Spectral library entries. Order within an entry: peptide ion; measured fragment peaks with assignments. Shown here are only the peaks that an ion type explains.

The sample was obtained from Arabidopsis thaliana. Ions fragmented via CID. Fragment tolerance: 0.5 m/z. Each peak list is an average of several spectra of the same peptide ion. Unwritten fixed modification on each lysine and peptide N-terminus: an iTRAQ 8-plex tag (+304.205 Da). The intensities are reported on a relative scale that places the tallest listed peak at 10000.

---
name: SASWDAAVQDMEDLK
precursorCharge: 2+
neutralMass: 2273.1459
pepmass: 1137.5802
mass: [564.36, 718.39, 993.57, 1054.58, 1281.57, 1317.60, 1335.69, 1336.66, 1352.78, 1353.79, 1595.72, 1710.70, 1711.74, 1823.95]
y: [8042, 1483, 4778, 3123, 2871, 1107, 7095, 4434, 3408, 1837, 2280, 10000, 7773, 3003]
annotation: ["y2", "b4-18", "b7", "y6", "y8", "b10-18", "b10", "b10 iso1", "y9", "y9 iso1", "b12", "b13", "b13 iso1", "b14"]
ID confidence: 99%